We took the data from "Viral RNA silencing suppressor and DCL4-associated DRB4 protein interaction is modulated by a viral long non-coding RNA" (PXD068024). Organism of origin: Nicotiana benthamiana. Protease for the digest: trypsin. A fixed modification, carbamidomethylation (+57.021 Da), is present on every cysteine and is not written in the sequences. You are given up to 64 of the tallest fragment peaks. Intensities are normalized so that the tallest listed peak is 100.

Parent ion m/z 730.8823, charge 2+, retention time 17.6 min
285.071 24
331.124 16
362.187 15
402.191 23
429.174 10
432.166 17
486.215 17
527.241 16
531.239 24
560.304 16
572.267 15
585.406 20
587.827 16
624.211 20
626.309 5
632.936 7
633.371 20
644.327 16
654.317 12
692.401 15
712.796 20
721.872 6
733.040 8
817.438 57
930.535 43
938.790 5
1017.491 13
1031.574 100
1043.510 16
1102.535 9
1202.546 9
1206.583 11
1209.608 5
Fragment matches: y7 (817.438) | y8 +I (930.535) | y9 +T (1031.574) | b3 +SQD (331.124) | b5 +VT (531.239) | b6 +I (644.327) | b6-H2O (626.309) | p-H2O++ (721.872)
Leading candidate: SQDVTISQDQLVK, probability 0.90
Modified residues: none | Error: -1.2 ppm | Share of listed intensity explained: 43% | Cleavages seen: 4 of 12 | Precursor neutral mass: 1459.750 Da | Stretches of unproven order: S1-D3, S7-K13